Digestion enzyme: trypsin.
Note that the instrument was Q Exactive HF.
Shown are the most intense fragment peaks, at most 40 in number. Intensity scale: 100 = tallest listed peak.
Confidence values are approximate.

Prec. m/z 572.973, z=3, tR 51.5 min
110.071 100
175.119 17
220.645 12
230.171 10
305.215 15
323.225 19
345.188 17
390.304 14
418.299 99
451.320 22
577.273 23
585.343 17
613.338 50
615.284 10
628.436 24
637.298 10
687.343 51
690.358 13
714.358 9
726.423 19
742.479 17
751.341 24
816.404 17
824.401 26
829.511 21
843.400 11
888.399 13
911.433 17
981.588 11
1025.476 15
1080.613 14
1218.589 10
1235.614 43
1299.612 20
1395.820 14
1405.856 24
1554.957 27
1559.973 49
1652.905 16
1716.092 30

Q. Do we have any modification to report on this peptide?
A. Yes, record a TMTpro tag on the N-terminus and oxidation on M10.

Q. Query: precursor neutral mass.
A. Using (m/z − 1.00728) × 3, the mass is 1715.897 Da.

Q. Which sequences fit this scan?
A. (tmtpro)-IPLNSHNLDM(ox)SR
Estimated confidence: secure
Other contenders: none in contention

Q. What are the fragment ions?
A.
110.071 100 imm. H
175.119 17 y1+
220.645 12 ?
230.171 10 ?
305.215 15 intact tag
323.225 19 ?
345.188 17 y3-CH4SO+
390.304 14 a1+
418.299 99 b1+
451.320 22 ?
577.273 23 ?
585.343 17 ?
613.338 50 ?
615.284 10 ?
628.436 24 b3+
637.298 10 y5+
687.343 51 y6-CH4SO+
690.358 13 ?
714.358 9 ?
726.423 19 ?
742.479 17 b4+
751.341 24 y6+
816.404 17 ?
824.401 26 y7-CH4SO+
829.511 21 b5+
843.400 11 ?
888.399 13 y7+
911.433 17 y8-CH4SO+
981.588 11 ?
1025.476 15 y9-CH4SO+
1080.613 14 b7+
1218.589 10 ?
1235.614 43 y11-CH4SO+
1299.612 20 y11+
1395.820 14 ?
1405.856 24 ?
1554.957 27 ?
1559.973 49 ?
1652.905 16 ?
1716.092 30 ?

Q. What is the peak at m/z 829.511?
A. Peak at m/z 829.511, assigned b5+: the first 5 residues (IPLNS), charge 1+.

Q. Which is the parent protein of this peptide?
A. Ermin (Ermn, Q5RJL0), residues 117 to 128.

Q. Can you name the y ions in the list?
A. y1, y5, y6, y7 and y11.